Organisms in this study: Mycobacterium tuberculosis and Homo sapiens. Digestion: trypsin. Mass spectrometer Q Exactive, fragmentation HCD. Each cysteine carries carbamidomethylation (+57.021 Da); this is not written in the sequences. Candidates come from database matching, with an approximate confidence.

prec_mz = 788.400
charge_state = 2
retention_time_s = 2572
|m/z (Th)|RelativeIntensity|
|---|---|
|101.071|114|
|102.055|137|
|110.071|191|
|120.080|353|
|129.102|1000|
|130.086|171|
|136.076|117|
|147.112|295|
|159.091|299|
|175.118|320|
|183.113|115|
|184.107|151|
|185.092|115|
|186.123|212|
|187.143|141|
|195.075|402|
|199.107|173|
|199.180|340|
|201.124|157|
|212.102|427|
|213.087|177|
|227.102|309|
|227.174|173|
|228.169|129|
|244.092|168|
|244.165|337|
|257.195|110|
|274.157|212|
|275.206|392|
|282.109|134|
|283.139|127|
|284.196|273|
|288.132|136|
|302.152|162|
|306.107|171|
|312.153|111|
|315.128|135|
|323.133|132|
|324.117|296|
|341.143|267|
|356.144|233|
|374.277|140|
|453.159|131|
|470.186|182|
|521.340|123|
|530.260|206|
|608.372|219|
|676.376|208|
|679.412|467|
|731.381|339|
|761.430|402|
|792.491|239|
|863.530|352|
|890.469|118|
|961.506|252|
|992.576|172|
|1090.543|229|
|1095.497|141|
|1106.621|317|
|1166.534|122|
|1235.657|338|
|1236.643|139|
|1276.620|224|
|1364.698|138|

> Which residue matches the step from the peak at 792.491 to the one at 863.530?
The spacing of 71.039 matches alanine (A), whose residue mass is 71.037.

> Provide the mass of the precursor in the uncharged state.
From (m/z − 1.00728) × 2 we get 1574.785 Da.

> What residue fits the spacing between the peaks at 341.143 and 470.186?
The gap is 129.043, which matches glutamate (E), residue mass 129.043.

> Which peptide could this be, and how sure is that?
NPEENEAIASFVKK, very high, 99%

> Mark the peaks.
147.112: y1; 275.206: y2; 374.277: y3; 521.340: y4; 608.372: y5; 679.412: y6; 792.491: y7; 863.530: y8; 992.576: y9; 1106.621: y10; 1235.657: y11; 1364.698: y12; 731.381: y13++; 212.102: b2; 341.143: b3; 470.186: b4; 129.102: y1-H2O; 130.086: y1-NH3; 257.195: y2-H2O; 195.075: b2-NH3; 323.133: b3-H2O; 324.117: b3-NH3; 453.159: b4-NH3; 184.107: a2; 199.107: internal-PE-CO; 227.102: internal-PE; 228.169: internal-VK; 244.092: internal-EN; 315.128: internal-NEA; 356.144: internal-PEE; 102.055: Imm-E; 120.080: Imm-F